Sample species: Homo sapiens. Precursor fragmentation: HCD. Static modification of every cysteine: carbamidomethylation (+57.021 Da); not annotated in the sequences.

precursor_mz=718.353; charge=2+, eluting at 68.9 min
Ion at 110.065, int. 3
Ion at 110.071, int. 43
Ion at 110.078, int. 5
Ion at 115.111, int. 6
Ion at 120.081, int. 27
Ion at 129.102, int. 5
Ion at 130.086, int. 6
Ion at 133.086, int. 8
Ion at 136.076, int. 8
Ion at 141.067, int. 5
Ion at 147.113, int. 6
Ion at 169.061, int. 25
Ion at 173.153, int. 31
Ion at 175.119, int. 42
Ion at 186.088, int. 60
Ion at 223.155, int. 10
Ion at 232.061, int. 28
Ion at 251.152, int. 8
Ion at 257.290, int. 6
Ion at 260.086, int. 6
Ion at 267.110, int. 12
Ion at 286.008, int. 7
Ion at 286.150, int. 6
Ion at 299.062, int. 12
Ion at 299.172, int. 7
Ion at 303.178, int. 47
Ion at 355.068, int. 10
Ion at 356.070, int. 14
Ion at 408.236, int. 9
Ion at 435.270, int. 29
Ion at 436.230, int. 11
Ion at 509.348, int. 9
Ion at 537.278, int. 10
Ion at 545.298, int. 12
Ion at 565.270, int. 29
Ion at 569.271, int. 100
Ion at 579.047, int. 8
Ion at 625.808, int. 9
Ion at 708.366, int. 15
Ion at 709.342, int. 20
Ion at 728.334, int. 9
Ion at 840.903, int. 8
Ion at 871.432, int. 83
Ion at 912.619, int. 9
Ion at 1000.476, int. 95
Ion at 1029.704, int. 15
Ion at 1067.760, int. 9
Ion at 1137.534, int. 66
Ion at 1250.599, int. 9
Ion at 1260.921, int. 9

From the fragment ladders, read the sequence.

Precursor neutral mass is 1434.691 Da (m/z 718.353, charge state 2+).

y series, read from the C-terminus, starting from water plus a proton (19.018):
y1 175.119: +156.101 = R
y2 303.178: +128.059 = Q
y4 545.298: +242.120 = a gap that may be E + L/I, or K + N, or N + Q (this step gives no order)
y5 708.366: +163.068 = Y
y6 871.432: +163.066 = Y
y7 1000.476: +129.044 = E
y8 1137.534: +137.058 = H
From the end of the y ladder to the whole peptide (MH+): 298.16 = a gap, not read here

The b series goes from the N-terminus, and its starting value is a proton (1.007):
b2 186.088: +185.081 = a gap that may be A + N, or G + Q (this step gives no order)
b3 299.172: +113.084 = L/I
b4 436.230: +137.058 = H
b5 565.270: +129.040 = E
b6 728.334: +163.064 = Y

So far the sequence reads {185.081}LHEYY{242.120}QR, with masses in place of the unread parts. Any L could be I.

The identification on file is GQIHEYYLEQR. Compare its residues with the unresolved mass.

GQ accounts for the 185.081 gap (calc. 185.080).
LE accounts for the 242.120 gap (calc. 242.127).
The peptide's calculated mass is 1434.689 Da.

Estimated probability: 99%
Peak labels:
y1: 175.12
y2: 303.18
y4: 545.30
y5: 708.37
y6: 871.43
y7: 1000.48
y8: 1137.53
y8++: 569.27
y9++: 625.81
b2: 186.09
b3: 299.17
b4: 436.23
b5: 565.27
b6: 728.33
y2-NH3: 286.15
b2-NH3: 169.06
a4: 408.24
a5: 537.28
prec-H2O++: 709.34
IH-CO internal: 223.16
IH internal: 251.15
HE internal: 267.11
H immonium: 110.07
Y immonium: 136.08